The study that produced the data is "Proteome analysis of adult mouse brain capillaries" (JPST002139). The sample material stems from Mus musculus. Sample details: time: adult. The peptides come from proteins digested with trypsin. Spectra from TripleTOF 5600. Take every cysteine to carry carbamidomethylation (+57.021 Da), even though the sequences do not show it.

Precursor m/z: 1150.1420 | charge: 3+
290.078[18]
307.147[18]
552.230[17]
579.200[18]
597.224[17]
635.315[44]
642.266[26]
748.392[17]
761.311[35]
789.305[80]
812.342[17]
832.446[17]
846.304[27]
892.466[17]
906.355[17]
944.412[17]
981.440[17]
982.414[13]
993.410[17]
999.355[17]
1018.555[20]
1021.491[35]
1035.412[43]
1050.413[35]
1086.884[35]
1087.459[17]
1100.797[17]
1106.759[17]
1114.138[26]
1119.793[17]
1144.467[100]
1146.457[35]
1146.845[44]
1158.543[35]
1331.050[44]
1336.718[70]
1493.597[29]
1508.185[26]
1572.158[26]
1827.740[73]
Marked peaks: y2 +CK (307.15), y5 +SLQ (635.32), y6 +L (748.39), y8 +GS (892.47), y9 +E (1021.49), y10 +H (1158.54), y15 (1827.74), b2 +CE (290.08), b6 (789.31), b7 +G (846.30), b9 +FG (1050.41), prec-NH3+++ (1144.47)
Top candidate: CETNHFGFGPEGCKPCDCHHEGSLSLQCK
Probability correct: 90%
Chemical formula: C141H210N44O48S5 | Monoisotopic mass: 3447.3948 Da | From protein: Laminin subunit gamma-1 (Lamc1, P02468) | Neutral mass: 3447.404 Da | Order taken from the database: C1-E2, T3-F6, F8-G9, P10-K14, P15-H19, G22-S23, S25-Q27, C28-K29